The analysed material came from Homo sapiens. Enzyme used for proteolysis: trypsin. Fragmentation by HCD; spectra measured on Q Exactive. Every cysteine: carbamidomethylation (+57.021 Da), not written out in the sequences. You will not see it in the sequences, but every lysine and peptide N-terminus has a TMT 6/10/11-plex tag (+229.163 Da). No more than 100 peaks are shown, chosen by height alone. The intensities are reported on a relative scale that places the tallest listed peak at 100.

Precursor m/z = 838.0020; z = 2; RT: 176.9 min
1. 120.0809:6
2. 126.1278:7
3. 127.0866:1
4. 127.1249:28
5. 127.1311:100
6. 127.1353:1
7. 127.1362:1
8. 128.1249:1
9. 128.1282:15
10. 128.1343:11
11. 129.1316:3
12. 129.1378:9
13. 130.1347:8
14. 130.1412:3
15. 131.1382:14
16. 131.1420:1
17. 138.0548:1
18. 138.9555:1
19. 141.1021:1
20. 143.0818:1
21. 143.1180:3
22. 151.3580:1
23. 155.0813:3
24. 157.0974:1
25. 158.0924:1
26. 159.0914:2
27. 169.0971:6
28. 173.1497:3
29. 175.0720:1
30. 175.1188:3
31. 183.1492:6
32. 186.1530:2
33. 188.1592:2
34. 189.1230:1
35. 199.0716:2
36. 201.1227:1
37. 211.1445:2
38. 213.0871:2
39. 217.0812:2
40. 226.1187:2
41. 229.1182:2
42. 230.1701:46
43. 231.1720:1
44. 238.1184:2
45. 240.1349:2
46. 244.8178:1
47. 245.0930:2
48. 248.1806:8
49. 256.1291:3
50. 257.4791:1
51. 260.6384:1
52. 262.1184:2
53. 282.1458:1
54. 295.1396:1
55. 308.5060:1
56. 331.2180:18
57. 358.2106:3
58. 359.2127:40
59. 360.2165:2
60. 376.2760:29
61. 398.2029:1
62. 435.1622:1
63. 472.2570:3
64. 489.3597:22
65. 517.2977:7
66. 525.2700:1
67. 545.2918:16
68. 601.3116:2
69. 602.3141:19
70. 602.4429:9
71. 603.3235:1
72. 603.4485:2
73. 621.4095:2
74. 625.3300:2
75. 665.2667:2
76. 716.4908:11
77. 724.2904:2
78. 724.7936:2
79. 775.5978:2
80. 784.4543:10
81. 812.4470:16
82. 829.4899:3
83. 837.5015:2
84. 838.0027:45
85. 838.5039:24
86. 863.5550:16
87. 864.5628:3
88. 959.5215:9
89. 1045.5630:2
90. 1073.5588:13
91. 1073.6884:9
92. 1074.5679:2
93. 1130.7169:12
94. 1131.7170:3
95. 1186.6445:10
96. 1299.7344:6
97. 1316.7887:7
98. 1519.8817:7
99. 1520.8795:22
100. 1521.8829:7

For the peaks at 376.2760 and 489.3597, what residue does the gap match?
The spacing of 113.0837 matches leucine or isoleucine (L/I), whose residue mass is 113.0841.

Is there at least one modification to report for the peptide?
No, nothing to report.

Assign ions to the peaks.
- 376.2760: y1+ +K
- 489.3597: y2+ +L
- 602.4429: y3+ +I
- 716.4908: y4+ +N
- 863.5550: y5+ +F
- 1073.6884: y7+ +PI
- 1130.7169: y8+ +G
- 1316.7887: y9+ +W
- 359.2127: b1+ +E
- 545.2918: b2+ +W
- 602.3141: b3+ +G
- 812.4470: b5+ +PI
- 959.5215: b6+ +F
- 1073.5588: b7+ +N
- 1186.6445: b8+ +I
- 1299.7344: b9+ +L
- 331.2180: a1+
- 517.2977: a2+
- 784.4543: a5+
- 1045.5630: a7+
- 829.4899: precursor-NH3++
- 838.0027: precursor++
- 127.0866: internal GP-CO
- 155.0813: internal GP
- 183.1492: internal PI-CO
- 211.1445: internal PI
- 262.1184: internal FN
- 358.2106: internal PIF
- 472.2570: internal PIFN
- 120.0809: immonium F
- 159.0914: immonium W
- 230.1701: cleaved tag
- 126.1278: tag reporter
- 127.1249: tag reporter
- 127.1311: tag reporter
- 127.1353: tag reporter
- 127.1362: tag reporter
- 128.1249: tag reporter
- 128.1282: tag reporter
- 128.1343: tag reporter
- 129.1316: tag reporter
- 129.1378: tag reporter
- 130.1347: tag reporter
- 130.1412: tag reporter
- 131.1382: tag reporter
- 131.1420: tag reporter
- 231.1720: cleaved tag isotope
- 360.2165: b1+ isotope
- 603.4485: y3+ isotope
- 838.5039: precursor++ isotope
- 864.5628: y5+ isotope
- 1074.5679: b7+ isotope
- 1131.7170: y8+ isotope

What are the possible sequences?
EWGPIFNILK, probability 0.99